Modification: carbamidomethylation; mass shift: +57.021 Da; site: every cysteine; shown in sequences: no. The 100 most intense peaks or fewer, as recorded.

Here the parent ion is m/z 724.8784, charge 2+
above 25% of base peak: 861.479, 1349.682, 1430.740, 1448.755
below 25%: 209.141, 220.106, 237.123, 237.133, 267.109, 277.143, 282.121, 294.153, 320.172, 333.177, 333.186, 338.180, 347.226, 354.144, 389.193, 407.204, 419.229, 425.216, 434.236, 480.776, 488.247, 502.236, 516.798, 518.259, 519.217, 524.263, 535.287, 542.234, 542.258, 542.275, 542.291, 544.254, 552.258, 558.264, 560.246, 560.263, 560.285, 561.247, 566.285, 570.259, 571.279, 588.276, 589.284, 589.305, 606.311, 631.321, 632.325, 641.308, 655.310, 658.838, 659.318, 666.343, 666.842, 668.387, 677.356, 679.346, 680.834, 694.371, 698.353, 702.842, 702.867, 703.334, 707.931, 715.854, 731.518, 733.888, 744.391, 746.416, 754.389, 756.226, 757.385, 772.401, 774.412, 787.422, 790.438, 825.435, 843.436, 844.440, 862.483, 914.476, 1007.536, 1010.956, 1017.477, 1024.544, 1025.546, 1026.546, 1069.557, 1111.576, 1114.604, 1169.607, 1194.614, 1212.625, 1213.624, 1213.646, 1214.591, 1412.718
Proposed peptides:
1) VHTSYALAATTTGR - 0.99
Modifications: none
Formula: C62H101N19O21
Theoretical neutral mass: 1447.7419 Da
Precursor mass error: +0.2 ppm
Matched intensity: 71%
Cleavages seen: 11 of 13
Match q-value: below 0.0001
Protein match: DNA polymerase I (polA, A0A0H3CCK5)
Organism: Caulobacter vibrioides
Residues the ladder does not order: T12-R14
Peaks accounted for: 209.141 is a2; 237.133 is b2; 320.172 is b3-18; 333.186 is y3; 338.180 is b3; 407.204 is b4-18; 419.229 is internal YALA; 425.216 is b4; 434.236 is y4; 518.259 is y5-17; 535.287 is y5; 560.285 is a5; 588.276 is b5; 631.321 is a6; 632.325 is a6 isotope; 641.308 is b6-18; 659.318 is b6; 666.343 is y13-18^2; 666.842 is y13-18^2 isotope; 677.356 is y7; 754.389 is b7-18; 772.401 is b7; 790.438 is y8; 825.435 is b8-18; 843.436 is b8; 844.440 is b8 isotope; 861.479 is y9; 862.483 is y9 isotope; 914.476 is b9; 1024.544 is y10; 1025.546 is y10 isotope; 1026.546 is y10 2nd isotope; 1111.576 is y11; 1194.614 is y12-18; 1212.625 is y12; 1213.624 is y12 isotope; 1349.682 is y13; 1448.755 is precursor

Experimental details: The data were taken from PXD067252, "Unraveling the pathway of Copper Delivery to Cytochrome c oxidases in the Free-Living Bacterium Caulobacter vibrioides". This one is from Caulobacter vibrioides NA1000. Recorded for this sample: strain: NA1000; material: whole cells. The proteins underwent trypsin digestion. Run on timsTOF Pro.